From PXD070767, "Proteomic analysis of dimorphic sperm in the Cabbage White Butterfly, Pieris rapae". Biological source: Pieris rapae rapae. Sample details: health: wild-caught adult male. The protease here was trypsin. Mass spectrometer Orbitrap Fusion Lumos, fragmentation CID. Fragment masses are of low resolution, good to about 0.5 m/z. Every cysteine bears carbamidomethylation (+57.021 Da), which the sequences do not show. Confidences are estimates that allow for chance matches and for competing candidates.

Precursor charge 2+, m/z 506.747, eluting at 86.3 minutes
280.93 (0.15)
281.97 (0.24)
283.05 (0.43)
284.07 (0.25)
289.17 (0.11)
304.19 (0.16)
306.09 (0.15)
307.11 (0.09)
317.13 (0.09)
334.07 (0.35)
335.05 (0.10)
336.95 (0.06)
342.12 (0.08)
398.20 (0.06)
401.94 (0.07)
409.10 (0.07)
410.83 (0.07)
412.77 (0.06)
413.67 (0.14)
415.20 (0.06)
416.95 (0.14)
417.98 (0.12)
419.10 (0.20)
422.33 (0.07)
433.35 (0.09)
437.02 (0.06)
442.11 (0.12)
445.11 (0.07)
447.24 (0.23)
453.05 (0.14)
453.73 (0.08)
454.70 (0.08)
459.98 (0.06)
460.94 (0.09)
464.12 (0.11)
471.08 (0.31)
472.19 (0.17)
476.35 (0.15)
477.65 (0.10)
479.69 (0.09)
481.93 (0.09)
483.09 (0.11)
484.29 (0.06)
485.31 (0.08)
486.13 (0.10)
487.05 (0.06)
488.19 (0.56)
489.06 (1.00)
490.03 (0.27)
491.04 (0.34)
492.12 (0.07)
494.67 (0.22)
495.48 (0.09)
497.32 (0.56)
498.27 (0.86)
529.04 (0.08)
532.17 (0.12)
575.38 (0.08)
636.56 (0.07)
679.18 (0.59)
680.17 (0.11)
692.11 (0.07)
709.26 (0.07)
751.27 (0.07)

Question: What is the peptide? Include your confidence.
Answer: WFFLDER, near certain, 98%

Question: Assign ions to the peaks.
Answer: y5 679.18, parent-H2O++ 497.32, b2 334.07, y3 419.10, y2 304.19, a2 306.09, y6++ 413.67, a3 453.05, y4 532.17, y5 13C 680.17, b5 709.26

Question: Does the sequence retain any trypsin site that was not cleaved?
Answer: Missed sites: 0.

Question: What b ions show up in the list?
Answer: b2 and b5.

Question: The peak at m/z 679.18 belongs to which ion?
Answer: m/z 679.18, ion y5, the last 5 residues (FLDER), charge 1+.